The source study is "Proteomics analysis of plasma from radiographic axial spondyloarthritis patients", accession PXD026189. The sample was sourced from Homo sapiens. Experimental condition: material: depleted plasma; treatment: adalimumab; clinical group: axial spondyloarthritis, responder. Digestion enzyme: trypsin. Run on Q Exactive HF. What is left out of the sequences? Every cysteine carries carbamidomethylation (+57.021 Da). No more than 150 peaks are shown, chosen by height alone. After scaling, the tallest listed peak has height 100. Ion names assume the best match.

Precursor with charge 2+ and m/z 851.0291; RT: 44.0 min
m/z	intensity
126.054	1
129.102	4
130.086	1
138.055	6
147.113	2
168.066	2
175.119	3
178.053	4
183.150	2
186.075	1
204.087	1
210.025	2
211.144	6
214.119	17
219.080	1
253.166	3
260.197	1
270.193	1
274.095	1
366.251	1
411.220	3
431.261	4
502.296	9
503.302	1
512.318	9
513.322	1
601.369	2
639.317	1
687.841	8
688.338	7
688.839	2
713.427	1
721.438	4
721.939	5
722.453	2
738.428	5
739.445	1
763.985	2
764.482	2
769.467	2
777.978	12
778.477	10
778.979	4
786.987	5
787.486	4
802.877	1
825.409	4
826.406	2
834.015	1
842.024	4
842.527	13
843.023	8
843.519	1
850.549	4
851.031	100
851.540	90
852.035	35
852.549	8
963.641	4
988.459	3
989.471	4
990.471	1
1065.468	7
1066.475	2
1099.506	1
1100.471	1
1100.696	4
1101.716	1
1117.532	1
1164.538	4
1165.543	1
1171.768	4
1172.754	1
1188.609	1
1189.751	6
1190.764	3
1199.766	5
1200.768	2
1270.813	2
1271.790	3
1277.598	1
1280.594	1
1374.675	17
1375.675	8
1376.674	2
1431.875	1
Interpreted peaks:
147.113: y1
260.197: y2
431.261: y4
502.296: y5
601.369: y6
738.428: y7
1189.751: y11
1431.875: y13
270.193: b2
512.318: b4
722.453: b6
963.641: b8
1100.696: b9
1199.766: b10
1270.813: b11
721.438: b13 2+
777.978: b14 2+
129.102: y1-H2O
130.086: y1-NH3
253.166: b2-NH3
366.251: b3-NH3
769.467: b14-NH3 2+
1171.768: a10
842.024: prec-H2O 2+
842.527: prec-NH3 2+
851.031: prec 2+
183.150: int PL-CO
211.144: int PL
503.302: y5 13C
513.322: b4 13C
721.939: b13 2+ 13C
778.477: b14 2+ 13C
778.979: b14 2+ 13C2
843.023: prec-NH3 2+ 13C
843.519: prec-NH3 2+ 13C2
851.540: prec 2+ 13C
852.035: prec 2+ 13C2
1190.764: y11 13C
1200.768: b10 13C
Possible sequences:
  LRLEPLKLHVAGNLK, probability 0.99
Modified residues: none | Molecular formula: C78H137N23O19 | Calculated mass: 1700.0461 Da | Error: -1.4 ppm | Matched intensity: 70% | Cleavages seen: 9 of 14 | From protein: Apolipoprotein B-100 (APOB, P04114) | Protein's organism: Homo sapiens | Measured neutral mass: 1700.044 Da